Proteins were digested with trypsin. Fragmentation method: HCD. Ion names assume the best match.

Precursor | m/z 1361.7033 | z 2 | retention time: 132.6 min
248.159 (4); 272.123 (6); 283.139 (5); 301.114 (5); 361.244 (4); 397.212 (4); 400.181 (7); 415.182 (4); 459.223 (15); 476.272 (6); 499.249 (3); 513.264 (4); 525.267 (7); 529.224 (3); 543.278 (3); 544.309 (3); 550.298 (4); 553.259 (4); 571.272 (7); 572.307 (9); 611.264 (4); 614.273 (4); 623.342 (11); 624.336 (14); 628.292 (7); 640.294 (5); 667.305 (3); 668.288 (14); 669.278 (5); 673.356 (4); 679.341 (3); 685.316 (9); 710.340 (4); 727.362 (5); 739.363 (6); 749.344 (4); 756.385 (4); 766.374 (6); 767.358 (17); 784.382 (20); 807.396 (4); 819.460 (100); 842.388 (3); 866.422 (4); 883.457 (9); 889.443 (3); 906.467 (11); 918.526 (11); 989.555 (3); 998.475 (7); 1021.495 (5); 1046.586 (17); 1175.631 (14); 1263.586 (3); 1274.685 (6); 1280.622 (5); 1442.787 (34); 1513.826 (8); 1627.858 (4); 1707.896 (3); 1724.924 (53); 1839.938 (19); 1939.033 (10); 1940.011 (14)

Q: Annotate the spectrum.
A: 248.16 = y2 +TK, 361.24 = y3 +I, 476.27 = y4 +D, 623.34 = y5 +F, 819.46 = y7 +PV, 918.53 = y8 +V, 989.56 = y9 +A, 1046.59 = y10 +G, 1175.63 = y11 +E, 1274.69 = y12 +V, 1442.79 = y14 +PA, 1513.83 = y15 +A, 1627.86 = y16 +N, 1724.92 = y17 +P, 1839.94 = y18 +D, 1939.03 = y19 +V, 272.12 = b3 +GVD, 571.27 = b6 +LGE, 685.32 = b7 +N, 784.38 = b8 +V, 883.46 = b9 +V, 998.48 = b10 +D, 1280.62 = b13 +PNA, 1707.90 = y17-NH3, 553.26 = b6-H2O, 667.31 = b7-H2O, 668.29 = b7-NH3, 766.37 = b8-H2O, 767.36 = b8-NH3, 866.42 = b9-NH3, 1263.59 = b13-NH3, 543.28 = a6, 756.39 = a8, 283.14 = internal PNA, 301.11 = internal GEN, 400.18 = internal GENV, 415.18 = internal DLGE, 459.22 = internal PVFD, 525.27 = internal PAVEGA, 550.30 = internal PNAPAV, 572.31 = internal PVFDI, 673.36 = internal PVFDIT

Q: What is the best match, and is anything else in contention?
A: GVDLGENVVDPNAPAVEGAVPVFDITK
ID confidence: 99%
Alternatives: none in contention